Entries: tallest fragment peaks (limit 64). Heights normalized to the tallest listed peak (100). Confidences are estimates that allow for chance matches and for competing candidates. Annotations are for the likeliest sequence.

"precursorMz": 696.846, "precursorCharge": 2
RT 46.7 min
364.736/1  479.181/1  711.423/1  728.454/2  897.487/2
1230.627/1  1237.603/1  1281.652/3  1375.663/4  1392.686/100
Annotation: 728.45 is y6; 364.74 is y6 2+; 479.18 is b4; 711.42 is y6-NH3; 897.49 is y8-NH3; 1392.69 is precursor
Likeliest peptide: M[Dioxidation]SVEADINGLRR - uncertain, 40%; alternatively none of these - uncertain, 60%
Measured neutral mass: 1391.677 Da

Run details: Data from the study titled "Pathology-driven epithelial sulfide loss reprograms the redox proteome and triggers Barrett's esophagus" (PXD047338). The sample material stems from Homo sapiens. Biopsies lysed in HEN buffer with NBF-Cl; persulfidated proteins enriched (dimedone-based switch) or total proteome after methanol/chloroform precipitation; trypsin digestion, HLB desalting; nanoLC C18 gradient, timsTOF Pro 2 PASEF DDA; PEAKS Online. Conditions of this sample: material: esophageal biopsy. Digest: trypsin. The mass spectrometer used for acquisition was timsTOF Pro 2.